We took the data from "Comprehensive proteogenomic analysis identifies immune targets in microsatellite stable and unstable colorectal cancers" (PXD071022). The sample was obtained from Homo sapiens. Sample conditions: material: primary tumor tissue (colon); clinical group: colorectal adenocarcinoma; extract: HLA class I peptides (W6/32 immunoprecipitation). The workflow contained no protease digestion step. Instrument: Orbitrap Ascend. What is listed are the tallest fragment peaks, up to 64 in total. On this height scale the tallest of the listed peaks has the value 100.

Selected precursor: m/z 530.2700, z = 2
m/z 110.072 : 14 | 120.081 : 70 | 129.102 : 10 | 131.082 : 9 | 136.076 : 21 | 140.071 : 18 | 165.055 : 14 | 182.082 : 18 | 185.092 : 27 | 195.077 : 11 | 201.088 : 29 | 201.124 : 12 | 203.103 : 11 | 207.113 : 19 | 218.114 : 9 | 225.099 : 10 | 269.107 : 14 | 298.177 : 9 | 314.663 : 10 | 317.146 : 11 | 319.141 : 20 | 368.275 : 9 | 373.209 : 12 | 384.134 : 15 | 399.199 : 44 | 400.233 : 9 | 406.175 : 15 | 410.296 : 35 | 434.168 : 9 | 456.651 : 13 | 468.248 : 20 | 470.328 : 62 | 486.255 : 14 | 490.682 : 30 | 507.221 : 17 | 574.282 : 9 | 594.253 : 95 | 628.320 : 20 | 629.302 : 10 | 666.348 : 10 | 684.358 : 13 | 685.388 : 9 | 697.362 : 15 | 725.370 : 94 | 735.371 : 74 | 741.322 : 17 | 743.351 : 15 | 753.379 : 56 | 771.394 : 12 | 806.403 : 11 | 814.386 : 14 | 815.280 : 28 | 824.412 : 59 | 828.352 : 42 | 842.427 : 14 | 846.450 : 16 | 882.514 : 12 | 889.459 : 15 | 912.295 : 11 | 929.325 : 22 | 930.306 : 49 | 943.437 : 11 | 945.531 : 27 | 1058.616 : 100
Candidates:
  SPLSTPTSAQA - confident
Modified residues: none
Share of listed intensity explained: 18%
Bonds covered: 6 of 10
From protein: CD320 antigen (CD320, Q9NPF0)
Position in protein: 36-46
Protein's organism: Homo sapiens
Observed mass: 1058.525 Da
Order not fixed by the main ion series: S1-P2, S4-T5, P6-T7, Q10-A11
Labelled peaks: {"185.092": "b2", "201.088": "y2-NH3", "218.114": "y2", "298.177": "b3", "468.248": "b5-H2O", "486.255": "b5", "574.282": "y6", "666.348": "b7-H2O", "684.358": "b7", "753.379": "b8-H2O", "771.394": "b8", "824.412": "b9-H2O", "842.427": "b9"}
Likely also present: ETSFSTSHY [z=2] - y1 182.082, y2 319.141, y3 406.175, y4 507.221, y5 594.253, y6 741.322, y7 828.352